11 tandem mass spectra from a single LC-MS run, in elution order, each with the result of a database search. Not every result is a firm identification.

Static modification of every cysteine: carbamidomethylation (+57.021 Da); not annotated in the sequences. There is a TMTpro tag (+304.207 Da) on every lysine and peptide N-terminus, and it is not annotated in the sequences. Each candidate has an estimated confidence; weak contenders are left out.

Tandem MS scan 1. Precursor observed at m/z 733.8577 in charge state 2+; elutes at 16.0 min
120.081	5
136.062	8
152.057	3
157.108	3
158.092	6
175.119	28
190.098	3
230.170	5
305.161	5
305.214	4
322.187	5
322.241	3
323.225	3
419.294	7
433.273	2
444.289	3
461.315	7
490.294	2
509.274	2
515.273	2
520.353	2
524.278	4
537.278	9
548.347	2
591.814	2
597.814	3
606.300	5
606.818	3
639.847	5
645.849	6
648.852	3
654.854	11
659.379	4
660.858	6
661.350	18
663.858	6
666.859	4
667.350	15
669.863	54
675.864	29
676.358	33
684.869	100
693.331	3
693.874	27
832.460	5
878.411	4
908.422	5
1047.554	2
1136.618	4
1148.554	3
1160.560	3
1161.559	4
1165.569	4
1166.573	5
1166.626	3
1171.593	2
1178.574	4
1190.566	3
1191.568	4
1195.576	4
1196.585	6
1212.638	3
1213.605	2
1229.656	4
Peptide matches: {"RSQSS(ph)SQFR": "strong"}
Marked peaks: Imm-F 120.081; y1-H2O 157.108; y1-NH3 158.092; y1 175.119; y2-NH3 305.161; intact tag 305.214; y2 322.187; b1 461.315; a2 520.353; b7-H3PO4 2+ 524.278; y4 537.278; b2 548.347; b8-H3PO4 2+ 597.814; y5-H3PO4 606.300; b3-NH3 659.379; prec-H3PO4 2+ 684.869; y6-H3PO4 693.331; b5-H3PO4 832.460; y8-H3PO4 908.422; b7-H3PO4 1047.554

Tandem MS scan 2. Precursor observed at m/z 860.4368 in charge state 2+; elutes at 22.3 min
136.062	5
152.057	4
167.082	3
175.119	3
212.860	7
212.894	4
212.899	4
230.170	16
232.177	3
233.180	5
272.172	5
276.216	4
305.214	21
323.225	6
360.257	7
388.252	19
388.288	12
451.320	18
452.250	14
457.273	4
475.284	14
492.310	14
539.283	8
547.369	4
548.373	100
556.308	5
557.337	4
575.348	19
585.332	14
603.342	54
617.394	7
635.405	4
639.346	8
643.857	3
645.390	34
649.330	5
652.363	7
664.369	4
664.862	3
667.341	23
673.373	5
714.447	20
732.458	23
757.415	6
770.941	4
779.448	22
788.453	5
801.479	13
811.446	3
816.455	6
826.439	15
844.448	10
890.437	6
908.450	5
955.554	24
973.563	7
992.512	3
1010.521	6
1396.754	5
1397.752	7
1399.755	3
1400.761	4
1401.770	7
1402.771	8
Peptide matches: {"M(ox)SQPGS(ph)PSPK": "moderate", "M(ox)SQPGSPS(ph)PK": "very weak"}
Too few site-determining ions to place the modification firmly.
Marked peaks for the first candidate: intact tag 305.214; y1 451.320; b1 452.250; b2-CH4SO 475.284; b2 539.283; y2 548.373; b3-CH4SO 603.342; y3-H2O 617.394; y3 635.405; a3 639.346; b3-H2O 649.330; b3 667.341; y4-H2O 714.447; y4 732.458; b5-CH4SO 757.415; y5-H3PO4 801.479; prec-H3PO4 2+ 811.446; b6-H3PO4 890.437; y7-H3PO4 955.554

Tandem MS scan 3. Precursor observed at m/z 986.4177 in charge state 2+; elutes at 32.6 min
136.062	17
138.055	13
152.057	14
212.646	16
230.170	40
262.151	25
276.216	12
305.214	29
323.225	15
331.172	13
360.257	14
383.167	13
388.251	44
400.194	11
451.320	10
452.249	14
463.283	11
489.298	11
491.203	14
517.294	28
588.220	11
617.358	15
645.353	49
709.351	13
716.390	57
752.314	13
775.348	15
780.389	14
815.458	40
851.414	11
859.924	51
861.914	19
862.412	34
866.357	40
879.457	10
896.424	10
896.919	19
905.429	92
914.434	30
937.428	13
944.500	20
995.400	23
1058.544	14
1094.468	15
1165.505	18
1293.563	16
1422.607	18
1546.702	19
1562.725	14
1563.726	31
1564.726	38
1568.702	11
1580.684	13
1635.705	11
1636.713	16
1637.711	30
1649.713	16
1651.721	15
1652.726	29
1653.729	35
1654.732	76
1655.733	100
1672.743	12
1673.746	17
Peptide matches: {"M(ox)EQAVENFNCS(ph)RS": "strong", "M(ox)EQAVENFNCSRS(ph)": "very weak"}
Too few site-determining ions to place the modification firmly.
Marked peaks for the first candidate: y2 262.151; intact tag 305.214; y3-H3PO4 331.172; b1 452.249; y4-H3PO4 491.203; b2-CH4SO 517.294; b3-CH4SO 645.353; b3 709.351; b4-CH4SO 716.390; y6-H3PO4 752.314; b4 780.389; b5-CH4SO 815.458; y7-H3PO4 866.357; b5 879.457; prec-H3PO4 2+ 937.428; b6-CH4SO 944.500; y8-H3PO4 995.400; b7-CH4SO 1058.544; y9-H3PO4 1094.468; y10-H3PO4 1165.505; y11-H3PO4 1293.563; y12-H3PO4 1422.607

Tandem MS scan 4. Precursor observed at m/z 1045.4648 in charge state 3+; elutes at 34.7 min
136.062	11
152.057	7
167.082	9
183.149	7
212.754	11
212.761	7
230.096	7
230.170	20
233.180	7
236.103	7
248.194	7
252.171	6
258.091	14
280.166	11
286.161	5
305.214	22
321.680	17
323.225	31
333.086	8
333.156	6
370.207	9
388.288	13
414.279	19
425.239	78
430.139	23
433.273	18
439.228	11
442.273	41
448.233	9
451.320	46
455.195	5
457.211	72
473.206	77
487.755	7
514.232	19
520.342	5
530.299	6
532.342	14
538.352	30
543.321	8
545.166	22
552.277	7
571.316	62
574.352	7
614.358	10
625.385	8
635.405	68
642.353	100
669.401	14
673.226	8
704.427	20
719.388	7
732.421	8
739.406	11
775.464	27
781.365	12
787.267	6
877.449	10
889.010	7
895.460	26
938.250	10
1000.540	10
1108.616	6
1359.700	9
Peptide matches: {"HEAPSS(ph)PLSGQPCGDDQNAS(ph)PSK": "strong", "HEAPS(ph)SPLSGQPCGDDQNAS(ph)PSK": "very weak"}
Too few site-determining ions to place the modification firmly.
Marked peaks for the first candidate: PC-CO internal 230.096; PC internal 258.091; b2 2+ 286.161; intact tag 305.214; b3 2+ 321.680; CGD internal 333.086; b4 2+ 370.207; a1 414.279; PCGD internal 430.139; b1 442.273; b6-H3PO4 2+ 448.233; y1 451.320; y2-H2O 520.342; y2 538.352; a2 543.321; PCGDD internal 545.166; b2 571.316; a3 614.358; y3 635.405; b3 642.353; PCGDDQ internal 673.226; y4-H3PO4 704.427; b4 739.406; y5-H3PO4 775.464; y12-H3PO4 2+ 781.365; b6-H3PO4 895.460

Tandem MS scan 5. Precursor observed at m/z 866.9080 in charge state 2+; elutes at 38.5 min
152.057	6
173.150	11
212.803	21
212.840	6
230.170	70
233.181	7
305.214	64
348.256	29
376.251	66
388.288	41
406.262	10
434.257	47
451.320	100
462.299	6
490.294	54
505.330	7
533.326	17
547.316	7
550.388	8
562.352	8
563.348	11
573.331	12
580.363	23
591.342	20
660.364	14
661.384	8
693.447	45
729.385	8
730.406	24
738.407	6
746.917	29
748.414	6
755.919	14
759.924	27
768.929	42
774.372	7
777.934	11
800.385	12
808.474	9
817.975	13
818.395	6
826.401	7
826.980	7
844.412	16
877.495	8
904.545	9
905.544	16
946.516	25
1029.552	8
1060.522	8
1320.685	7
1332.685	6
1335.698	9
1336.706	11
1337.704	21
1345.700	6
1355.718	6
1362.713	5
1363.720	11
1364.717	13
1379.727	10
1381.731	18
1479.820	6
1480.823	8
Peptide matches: {"ANTS(ph)S(ph)DLEK": "very strong"}
Marked peaks: intact tag 305.214; a1 348.256; b1 376.251; y1 451.320; a2 462.299; b2 490.294; y2-H2O 562.352; a3 563.348; b3-H2O 573.331; y2 580.363; b3 591.342; b4-H3PO4 660.364; y3 693.447; y4 808.474; y5-H3PO4 877.495

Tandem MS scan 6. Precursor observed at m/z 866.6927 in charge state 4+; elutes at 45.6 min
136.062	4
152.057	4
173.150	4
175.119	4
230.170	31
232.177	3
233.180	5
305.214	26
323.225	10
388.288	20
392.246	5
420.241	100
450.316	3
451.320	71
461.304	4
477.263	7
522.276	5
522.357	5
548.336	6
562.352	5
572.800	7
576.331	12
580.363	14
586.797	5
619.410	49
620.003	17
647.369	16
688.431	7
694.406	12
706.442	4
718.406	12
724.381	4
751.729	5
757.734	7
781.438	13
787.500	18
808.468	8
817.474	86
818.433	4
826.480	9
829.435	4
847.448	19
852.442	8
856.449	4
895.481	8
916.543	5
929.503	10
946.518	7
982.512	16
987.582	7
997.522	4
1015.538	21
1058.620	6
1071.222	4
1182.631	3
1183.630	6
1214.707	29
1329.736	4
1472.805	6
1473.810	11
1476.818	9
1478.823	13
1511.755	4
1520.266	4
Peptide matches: {"STGSSYREPKSS(ph)PTQSLSNSNEK": "moderate", "STGSSYREPKS(ph)SPTQSLSNSNEK": "very weak"}
Too few site-determining ions to place the modification firmly.
Marked peaks for the first candidate: intact tag 305.214; b1 392.246; y1 451.320; b7 2+ 522.276; y2-H2O 562.352; y2 580.363; b8 2+ 586.797; y3 694.406; b5 724.381; y4 781.438; y5 895.481; b12-H3PO4 2+ 929.503; y6 982.512; y8 1182.631

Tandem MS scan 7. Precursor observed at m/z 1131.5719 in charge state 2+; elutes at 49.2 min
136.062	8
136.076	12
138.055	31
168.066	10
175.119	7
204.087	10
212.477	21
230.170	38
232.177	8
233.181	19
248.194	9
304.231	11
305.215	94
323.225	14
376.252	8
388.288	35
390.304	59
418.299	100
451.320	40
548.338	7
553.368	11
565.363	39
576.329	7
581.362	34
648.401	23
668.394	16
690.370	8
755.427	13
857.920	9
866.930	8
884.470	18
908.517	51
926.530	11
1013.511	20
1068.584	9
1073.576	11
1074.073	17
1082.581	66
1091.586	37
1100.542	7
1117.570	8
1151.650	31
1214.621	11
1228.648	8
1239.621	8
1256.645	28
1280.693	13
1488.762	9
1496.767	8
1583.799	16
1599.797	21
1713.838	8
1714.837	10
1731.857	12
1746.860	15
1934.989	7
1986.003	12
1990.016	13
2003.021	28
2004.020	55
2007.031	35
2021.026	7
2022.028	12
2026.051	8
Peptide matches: {"LYSSEESRPYT(ph)NK": "very strong"}
Marked peaks: Imm-Y 136.076; intact tag 305.215; a1 390.304; b1 418.299; y1 451.320; y2-NH3 548.338; a2 553.368; y2 565.363; y7-H3PO4 2+ 576.329; b2 581.362; y3-H3PO4 648.401; b3 668.394; b4 755.427; b5 884.470; y5-H3PO4 908.517; b6 1013.511; prec-H3PO4 2+ 1082.581; b7 1100.542; y7-H3PO4 1151.650; a8 1228.648; b8-NH3 1239.621; b8 1256.645; y8-H3PO4 1280.693; y10-H3PO4 1496.767; y11-H3PO4 1583.799; b11-H3PO4 1599.797; b12-H3PO4 1713.838; b12-H3PO4 isotope 1714.837; y12-H3PO4 1746.860

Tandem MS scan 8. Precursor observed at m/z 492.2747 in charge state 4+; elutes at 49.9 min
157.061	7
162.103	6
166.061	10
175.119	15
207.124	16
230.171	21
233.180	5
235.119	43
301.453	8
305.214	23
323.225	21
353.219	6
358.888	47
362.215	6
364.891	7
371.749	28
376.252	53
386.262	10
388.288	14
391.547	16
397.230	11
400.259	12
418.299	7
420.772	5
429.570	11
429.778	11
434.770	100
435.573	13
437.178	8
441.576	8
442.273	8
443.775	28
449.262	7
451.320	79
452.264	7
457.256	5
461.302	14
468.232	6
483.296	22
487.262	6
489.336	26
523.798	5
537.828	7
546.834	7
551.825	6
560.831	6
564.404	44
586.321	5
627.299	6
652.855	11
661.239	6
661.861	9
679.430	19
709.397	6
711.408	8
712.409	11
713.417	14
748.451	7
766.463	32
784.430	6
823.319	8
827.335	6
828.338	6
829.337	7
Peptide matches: {"ALPRGS(ph)PHSDLK": "very strong"}
Marked peaks: PH-CO internal 207.124; PH internal 235.119; intact tag 305.214; b4 2+ 371.749; b1 376.252; b5 2+ 400.259; b6-H3PO4 2+ 434.770; PHSD internal 437.178; y1 451.320; y5 2+ 452.264; b10 3+ 468.232; b7-H3PO4 2+ 483.296; b2 489.336; b8-H3PO4 2+ 551.825; y2 564.404; b10-H3PO4 2+ 652.855; y3 679.430; b11-H3PO4 2+ 709.397; y4-H2O 748.451; y4 766.463

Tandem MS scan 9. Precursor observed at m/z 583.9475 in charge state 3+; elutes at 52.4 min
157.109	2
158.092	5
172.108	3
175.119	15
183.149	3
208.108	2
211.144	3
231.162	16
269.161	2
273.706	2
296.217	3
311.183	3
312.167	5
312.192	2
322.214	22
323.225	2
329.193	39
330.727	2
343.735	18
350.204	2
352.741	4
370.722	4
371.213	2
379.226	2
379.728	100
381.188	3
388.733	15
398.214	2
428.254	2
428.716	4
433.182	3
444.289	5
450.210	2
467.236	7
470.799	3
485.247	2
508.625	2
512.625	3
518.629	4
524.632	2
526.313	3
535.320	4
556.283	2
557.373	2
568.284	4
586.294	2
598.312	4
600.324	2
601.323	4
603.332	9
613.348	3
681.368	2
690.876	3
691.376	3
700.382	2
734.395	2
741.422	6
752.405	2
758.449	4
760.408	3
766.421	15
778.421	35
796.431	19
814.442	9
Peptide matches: {"RIS(ph)DPLTSS(ph)PGR": "strong"}
Marked peaks: y1-H2O 157.109; y1-NH3 158.092; y1 175.119; PL-CO internal 183.149; PL internal 211.144; b1 2+ 231.162; y3-H2O 311.183; y3-NH3 312.167; PLT internal 312.192; b3-H3PO4 2+ 322.214; y3 329.193; b4-H3PO4 2+ 379.728; y4-H3PO4 398.214; b5-H3PO4 2+ 428.254; b4 2+ 428.716; y5-H3PO4 485.247; b7-H3PO4 2+ 535.320; b2-NH3 557.373; y6-H3PO4 586.294; b4-H3PO4 758.449; y8-H3PO4 796.431

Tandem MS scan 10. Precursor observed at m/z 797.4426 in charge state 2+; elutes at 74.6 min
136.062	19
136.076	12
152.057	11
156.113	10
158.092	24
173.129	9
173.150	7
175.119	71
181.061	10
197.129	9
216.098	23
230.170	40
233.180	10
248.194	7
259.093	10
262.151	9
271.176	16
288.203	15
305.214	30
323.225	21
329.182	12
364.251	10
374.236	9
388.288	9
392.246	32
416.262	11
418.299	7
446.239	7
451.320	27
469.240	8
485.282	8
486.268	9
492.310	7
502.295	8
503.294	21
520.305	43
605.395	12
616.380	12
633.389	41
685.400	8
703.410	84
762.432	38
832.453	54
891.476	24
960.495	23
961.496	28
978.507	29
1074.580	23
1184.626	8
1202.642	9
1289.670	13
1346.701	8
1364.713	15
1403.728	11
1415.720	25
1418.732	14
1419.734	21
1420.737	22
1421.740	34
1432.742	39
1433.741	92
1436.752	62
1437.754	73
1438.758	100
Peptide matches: {"SQLETS(ph)LK": "moderate", "SQLET(ph)SLK": "very weak"}
Too few site-determining ions to place the modification firmly.
Marked peaks for the first candidate: intact tag 305.214; a1 364.251; b1 392.246; y1 451.320; a2 492.310; b2-H2O 502.295; b2 520.305; a3 605.395; b3 633.389; b4 762.432; y4 832.453; y5 961.496; y6 1074.580; y7-H2O 1184.626; y7 1202.642

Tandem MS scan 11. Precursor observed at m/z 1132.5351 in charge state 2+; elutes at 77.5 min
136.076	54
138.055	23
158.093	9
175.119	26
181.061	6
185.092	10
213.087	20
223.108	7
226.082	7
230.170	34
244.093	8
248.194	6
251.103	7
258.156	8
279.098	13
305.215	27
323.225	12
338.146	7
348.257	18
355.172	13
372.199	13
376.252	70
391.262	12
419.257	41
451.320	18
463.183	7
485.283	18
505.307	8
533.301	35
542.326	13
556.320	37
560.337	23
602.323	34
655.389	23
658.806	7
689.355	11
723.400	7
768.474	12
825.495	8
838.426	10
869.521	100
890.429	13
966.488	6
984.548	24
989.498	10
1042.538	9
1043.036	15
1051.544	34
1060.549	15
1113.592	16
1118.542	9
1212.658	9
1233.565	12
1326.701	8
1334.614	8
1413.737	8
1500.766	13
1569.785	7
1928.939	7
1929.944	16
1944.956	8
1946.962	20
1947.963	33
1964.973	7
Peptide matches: {"NNS(ph)SSNVEDTIVALNM(ox)R": "moderate", "NNSS(ph)SNVEDTIVALNM(ox)R": "very weak", "NNSSS(ph)NVEDTIVALNM(ox)R": "very weak"}
Too few site-determining ions to place the modification firmly.
Marked peaks for the first candidate: y1-NH3 158.093; y1 175.119; y2-CH4SO 258.156; intact tag 305.215; y3-CH4SO 372.199; a1 391.262; b1 419.257; y4-CH4SO 485.283; a2 505.307; b2 533.301; y5-CH4SO 556.320; b3-H3PO4 602.323; y6-CH4SO 655.389; b4-H3PO4 689.355; y7-CH4SO 768.474; y8-CH4SO 869.521; b6-H3PO4 890.429; y9-CH4SO 984.548; b7-H3PO4 989.498; y10-CH4SO 1113.592; b8-H3PO4 1118.542; y11-CH4SO 1212.658; b9-H3PO4 1233.565; y12-CH4SO 1326.701; b10-H3PO4 1334.614; y13-CH4SO 1413.737; y14-CH4SO 1500.766

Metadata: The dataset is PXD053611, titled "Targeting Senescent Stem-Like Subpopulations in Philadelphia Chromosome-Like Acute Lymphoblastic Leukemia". Sample origin: Mus musculus. Cells were lysed, digested, desalted and labelled with TMT16, then pooled. The pool was separated by high-pH HPLC into 40 fractions concatenated to 20. Phosphopeptides were enriched with TiO2 and analysed on a Q Exactive HF. Sample conditions: run type: fraction series; material: leukemia cells from xenograft; health: CRLF2-rearranged Ph-like B-cell acute lymphoblastic leukemia; treatment: ruxolitinib in vivo; extract: TiO2 phosphopeptide enrichment; mixed channels: ruxolitinib 0, 3, 7, 28, 56 days in two xenograft models; fraction: 16. Digestion was done with trypsin. Fragmentation was carried out by HCD, with Q Exactive HF as the instrument.